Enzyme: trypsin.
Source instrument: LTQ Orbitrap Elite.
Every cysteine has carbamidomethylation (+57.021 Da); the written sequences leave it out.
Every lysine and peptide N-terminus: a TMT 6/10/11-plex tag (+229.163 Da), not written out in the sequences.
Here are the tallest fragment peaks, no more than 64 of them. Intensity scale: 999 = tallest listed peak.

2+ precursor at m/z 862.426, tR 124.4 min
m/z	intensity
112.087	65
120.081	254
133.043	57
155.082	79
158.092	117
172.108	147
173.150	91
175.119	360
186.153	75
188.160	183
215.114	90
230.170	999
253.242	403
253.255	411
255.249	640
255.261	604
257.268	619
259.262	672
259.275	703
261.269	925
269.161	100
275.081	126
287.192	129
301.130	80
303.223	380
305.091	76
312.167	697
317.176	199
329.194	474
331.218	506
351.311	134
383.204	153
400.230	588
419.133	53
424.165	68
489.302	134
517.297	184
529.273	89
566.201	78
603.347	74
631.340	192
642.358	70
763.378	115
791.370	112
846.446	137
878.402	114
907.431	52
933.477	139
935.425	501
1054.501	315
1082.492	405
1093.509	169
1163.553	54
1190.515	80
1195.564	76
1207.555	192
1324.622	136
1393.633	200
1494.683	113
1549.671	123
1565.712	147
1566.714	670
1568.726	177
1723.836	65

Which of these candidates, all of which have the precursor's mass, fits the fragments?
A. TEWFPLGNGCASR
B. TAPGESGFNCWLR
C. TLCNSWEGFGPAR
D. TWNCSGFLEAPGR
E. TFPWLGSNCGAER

The answer is D. The matched b and y ions number 3 for A, 3 for B, 5 for C, 18 for D and 3 for E.

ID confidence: 99%
Fragment annotation:
- imm(R-NH3), 112.09
- imm(F), 120.08
- imm(C(cam)), 133.04
- internal-PG, 155.08
- y1-NH3, 158.09
- y1, 175.12
- y2-NH3, 215.11
- tag ion, 230.17
- internal-NC, 275.08
- internal-WN, 301.13
- a1, 303.22
- internal-CSG, 305.09
- y3-NH3, 312.17
- y3, 329.19
- b1, 331.22
- y4-NH3, 383.20
- y4, 400.23
- internal-NCSG, 419.13
- a2, 489.30
- b2, 517.30
- y5, 529.27
- a3, 603.35
- b3, 631.34
- y6, 642.36
- a4, 763.38
- b4, 791.37
- y8, 846.45
- b5, 878.40
- a6, 907.43
- y9, 933.48
- b6, 935.43
- a7, 1054.50
- b7, 1082.49
- y10, 1093.51
- y11-NH3, 1190.52
- y11, 1207.56
- b9, 1324.62
- y12, 1393.63
- precursor, 1723.84